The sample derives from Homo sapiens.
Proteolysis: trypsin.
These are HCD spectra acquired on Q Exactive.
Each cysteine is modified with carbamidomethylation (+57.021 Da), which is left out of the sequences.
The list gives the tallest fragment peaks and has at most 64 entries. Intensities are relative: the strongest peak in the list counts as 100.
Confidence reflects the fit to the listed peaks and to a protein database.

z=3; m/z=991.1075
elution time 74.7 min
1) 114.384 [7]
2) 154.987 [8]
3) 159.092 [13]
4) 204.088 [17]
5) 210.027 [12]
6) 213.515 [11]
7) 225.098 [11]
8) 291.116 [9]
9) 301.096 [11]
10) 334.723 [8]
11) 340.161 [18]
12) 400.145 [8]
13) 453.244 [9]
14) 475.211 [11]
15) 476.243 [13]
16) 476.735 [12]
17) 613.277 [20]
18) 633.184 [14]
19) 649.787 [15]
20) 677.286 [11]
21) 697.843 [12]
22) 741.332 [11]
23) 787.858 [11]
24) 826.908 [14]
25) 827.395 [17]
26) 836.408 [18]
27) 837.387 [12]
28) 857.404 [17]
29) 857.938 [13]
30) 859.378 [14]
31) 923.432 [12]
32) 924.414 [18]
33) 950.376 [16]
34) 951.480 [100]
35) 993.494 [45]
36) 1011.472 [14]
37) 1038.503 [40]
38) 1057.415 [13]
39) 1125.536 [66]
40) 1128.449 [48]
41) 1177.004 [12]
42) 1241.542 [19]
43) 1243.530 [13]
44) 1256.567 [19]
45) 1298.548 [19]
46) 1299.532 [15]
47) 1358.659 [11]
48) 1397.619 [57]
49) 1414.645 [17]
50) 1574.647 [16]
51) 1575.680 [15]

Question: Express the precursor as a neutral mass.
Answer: Neutral mass = 3 × (m/z − 1.00728) = 2970.301 Da.

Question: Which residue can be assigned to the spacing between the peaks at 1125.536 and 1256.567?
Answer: For a gap of 131.031, the match is methionine (M), with residue mass 131.040.

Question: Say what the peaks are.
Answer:
159.092 → W immonium
225.098 → HS internal
340.161 → y3+
453.244 → y4+
476.243 → y8++
613.277 → y5+
649.787 → b12++
741.332 → y6+
836.408 → y7-H2O+
837.387 → y15++
951.480 → y8+
1038.503 → y9+
1057.415 → b9+
1125.536 → y10+
1128.449 → b10+
1241.542 → b11+
1256.567 → y11+
1298.548 → b12+
1397.619 → b13+
1414.645 → y13+
1574.647 → y14+

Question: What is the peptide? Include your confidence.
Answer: GWDAHTTCQALGVCGTMSSPLQCIHSP, probability 0.99

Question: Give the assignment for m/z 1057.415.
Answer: Ion b9+ is the peak at m/z 1057.415: the first 9 residues (GWDAHTTCQ), charge 1+.